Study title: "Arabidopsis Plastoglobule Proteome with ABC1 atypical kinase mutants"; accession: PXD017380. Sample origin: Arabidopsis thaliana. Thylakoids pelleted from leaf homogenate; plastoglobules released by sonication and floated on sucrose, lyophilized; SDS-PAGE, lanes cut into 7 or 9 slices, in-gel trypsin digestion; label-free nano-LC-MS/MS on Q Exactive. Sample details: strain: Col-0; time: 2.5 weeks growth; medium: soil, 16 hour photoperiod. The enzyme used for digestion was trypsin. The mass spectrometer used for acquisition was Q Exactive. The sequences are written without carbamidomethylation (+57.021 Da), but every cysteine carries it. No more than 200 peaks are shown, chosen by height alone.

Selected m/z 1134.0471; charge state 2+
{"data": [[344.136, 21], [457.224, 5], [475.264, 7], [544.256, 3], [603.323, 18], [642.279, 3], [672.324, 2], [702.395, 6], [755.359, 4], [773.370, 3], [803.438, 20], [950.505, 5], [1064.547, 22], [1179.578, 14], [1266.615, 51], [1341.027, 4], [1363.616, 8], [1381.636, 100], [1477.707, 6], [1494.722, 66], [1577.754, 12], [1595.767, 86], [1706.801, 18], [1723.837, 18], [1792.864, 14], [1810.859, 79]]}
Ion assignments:
475.264 → y4
603.323 → y5 +Q
702.395 → y6 +V
803.438 → y7 +T
950.505 → y8 +F
1064.547 → y9 +N
1179.578 → y10 +D
1266.615 → y11 +S
1381.636 → y12 +D
1494.722 → y13 +I
1595.767 → y14 +T
1723.837 → y15 +Q
1810.859 → y16 +S
544.256 → b5
672.324 → b6 +Q
773.370 → b7 +T
1363.616 → y12-H2O
1477.707 → y13-NH3
1577.754 → y14-H2O
1706.801 → y15-NH3
1792.864 → y16-H2O
755.359 → b7-H2O
Shortlist:
- VDEISQTIDSDNFTVQNSVR, 99%
Modifications: none | Elemental formula: C94H151N27O38 | Calculated monoisotopic mass: 2266.0713 Da | Precursor mass error: +3.7 ppm | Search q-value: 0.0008 | Precursor neutral mass: 2266.080 Da | Order not shown by the fragments: V1-I4, N17-R20